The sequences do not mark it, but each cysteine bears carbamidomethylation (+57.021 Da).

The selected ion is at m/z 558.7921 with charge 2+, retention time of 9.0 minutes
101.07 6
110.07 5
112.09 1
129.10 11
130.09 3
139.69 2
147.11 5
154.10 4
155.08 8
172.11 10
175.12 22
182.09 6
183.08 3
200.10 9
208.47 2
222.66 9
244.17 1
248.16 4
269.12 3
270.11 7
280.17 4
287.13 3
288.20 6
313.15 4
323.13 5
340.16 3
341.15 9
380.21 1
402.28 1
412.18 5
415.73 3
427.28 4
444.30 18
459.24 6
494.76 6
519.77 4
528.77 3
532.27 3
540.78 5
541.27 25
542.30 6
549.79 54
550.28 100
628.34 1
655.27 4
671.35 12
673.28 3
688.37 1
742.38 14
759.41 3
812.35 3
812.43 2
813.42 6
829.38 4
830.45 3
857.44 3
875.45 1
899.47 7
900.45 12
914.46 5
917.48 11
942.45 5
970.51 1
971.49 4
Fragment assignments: y1 at 175.12; y2 at 288.20; y3 at 444.30; y5 at 688.37; y6 at 759.41; y6(2+) at 380.21; y7 at 830.45; y7(2+) at 415.73; y8 at 917.48; y8(2+) at 459.24; y9(2+) at 494.76; b2 at 200.10; b3 at 287.13; b7 at 673.28; b8 at 829.38; y3-NH3 at 427.28; y4-NH3 at 542.30; y5-NH3 at 671.35; y6-NH3 at 742.38; y7-H2O at 812.43; y7-NH3 at 813.42; y8-H2O at 899.47; y8-NH3 at 900.45; y9-H2O at 970.51; y9-NH3 at 971.49; b2-H2O at 182.09; b2-NH3 at 183.08; b3-H2O at 269.12; b3-NH3 at 270.11; b4-H2O at 340.16; b4-NH3 at 341.15; b5-NH3 at 412.18; b7-H2O at 655.27; b8-NH3 at 812.35; a1 at 101.07; a2 at 172.11; precursor-H2O(2+) at 549.79; precursor-NH3(2+) at 550.28; imm R-NH3 at 112.09
Proposed peptide: QASAAEDRIR
Conf.: confident, 99%
Modifications: none
Chemical formula: C44H77N17O17
Explained intensity: 76%
Bonds covered: 8 of 9
Species: Homo sapiens
Precursor neutral mass: 1115.570 Da
Residues whose order the peaks leave open: E6-D7

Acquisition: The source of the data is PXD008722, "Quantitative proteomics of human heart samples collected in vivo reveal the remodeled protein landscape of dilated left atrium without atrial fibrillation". Organism: Homo sapiens. Experimental condition: material: right atrium biopsy; clinical group: mitral valve regurgitation; fraction: 6. The peptides result from digestion with trypsin. The measurements used Q Exactive as the mass spectrometer and HCD for fragmentation.